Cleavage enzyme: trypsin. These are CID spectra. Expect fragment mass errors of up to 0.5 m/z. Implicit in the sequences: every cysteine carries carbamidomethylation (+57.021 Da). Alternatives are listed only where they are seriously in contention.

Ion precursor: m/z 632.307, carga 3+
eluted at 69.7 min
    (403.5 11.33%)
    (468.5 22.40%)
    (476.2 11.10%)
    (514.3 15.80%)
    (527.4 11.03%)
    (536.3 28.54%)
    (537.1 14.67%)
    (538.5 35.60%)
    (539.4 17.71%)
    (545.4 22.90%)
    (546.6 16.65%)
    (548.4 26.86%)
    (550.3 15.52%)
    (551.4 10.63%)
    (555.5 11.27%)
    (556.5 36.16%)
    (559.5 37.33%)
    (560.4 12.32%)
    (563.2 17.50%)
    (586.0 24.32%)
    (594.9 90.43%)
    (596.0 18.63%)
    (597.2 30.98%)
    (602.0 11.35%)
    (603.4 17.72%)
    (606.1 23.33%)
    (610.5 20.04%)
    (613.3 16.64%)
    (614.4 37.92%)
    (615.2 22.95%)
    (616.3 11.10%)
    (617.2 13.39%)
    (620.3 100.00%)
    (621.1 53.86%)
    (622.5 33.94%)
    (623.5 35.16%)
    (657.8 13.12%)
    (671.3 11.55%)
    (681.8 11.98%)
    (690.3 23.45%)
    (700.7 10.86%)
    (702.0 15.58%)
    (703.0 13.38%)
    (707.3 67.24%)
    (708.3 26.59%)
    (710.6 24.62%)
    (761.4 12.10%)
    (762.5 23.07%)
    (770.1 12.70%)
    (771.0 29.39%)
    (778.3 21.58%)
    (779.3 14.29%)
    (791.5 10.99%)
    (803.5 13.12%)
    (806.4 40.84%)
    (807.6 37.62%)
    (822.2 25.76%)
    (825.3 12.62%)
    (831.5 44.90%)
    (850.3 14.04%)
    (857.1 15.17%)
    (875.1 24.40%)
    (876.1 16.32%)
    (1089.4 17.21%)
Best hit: FSPNNFAPTIVSGSWDR
Est. probability: 0.99
Alternative assignments: none
Mods: none
Molecular formula: C86H123N23O26
Monoisotopic mass: 1893.9010 Da
Assigned peaks:
    (403.5 11.33%) (?)
    (468.5 22.40%) (?)
    (476.2 11.10%) (y3)
    (514.3 15.80%) (?)
    (527.4 11.03%) (?)
    (536.3 28.54%) (?)
    (537.1 14.67%) (?)
    (538.5 35.60%) (?)
    (539.4 17.71%) (?)
    (545.4 22.90%) (b10²⁺)
    (546.6 16.65%) (?)
    (548.4 26.86%) (?)
    (550.3 15.52%) (?)
    (551.4 10.63%) (?)
    (555.5 11.27%) (?)
    (556.5 36.16%) (?)
    (559.5 37.33%) (y10²⁺)
    (560.4 12.32%) (?)
    (563.2 17.50%) (y4)
    (586.0 24.32%) (?)
    (594.9 90.43%) (y11²⁺ or b11²⁺)
    (596.0 18.63%) (?)
    (597.2 30.98%) (?)
    (602.0 11.35%) (?)
    (603.4 17.72%) (?)
    (606.1 23.33%) (?)
    (610.5 20.04%) (?)
    (613.3 16.64%) (?)
    (614.4 37.92%) (?)
    (615.2 22.95%) (?)
    (616.3 11.10%) (?)
    (617.2 13.39%) (?)
    (620.3 100.00%) (y5)
    (621.1 53.86%) (?)
    (622.5 33.94%) (?)
    (623.5 35.16%) (?)
    (657.8 13.12%) (?)
    (671.3 11.55%) (?)
    (681.8 11.98%) (?)
    (690.3 23.45%) (b6-NH3 or y6-NH3)
    (700.7 10.86%) (?)
    (702.0 15.58%) (?)
    (703.0 13.38%) (?)
    (707.3 67.24%) (y6 or b6)
    (708.3 26.59%) (?)
    (710.6 24.62%) (b14²⁺)
    (761.4 12.10%) (?)
    (762.5 23.07%) (?)
    (770.1 12.70%) (?)
    (771.0 29.39%) (?)
    (778.3 21.58%) (b7)
    (779.3 14.29%) (?)
    (791.5 10.99%) (?)
    (803.5 13.12%) (b15²⁺)
    (806.4 40.84%) (y7)
    (807.6 37.62%) (?)
    (822.2 25.76%) (?)
    (825.3 12.62%) (?)
    (831.5 44.90%) (?)
    (850.3 14.04%) (?)
    (857.1 15.17%) (?)
    (875.1 24.40%) (?)
    (876.1 16.32%) (?)
    (1089.4 17.21%) (b10)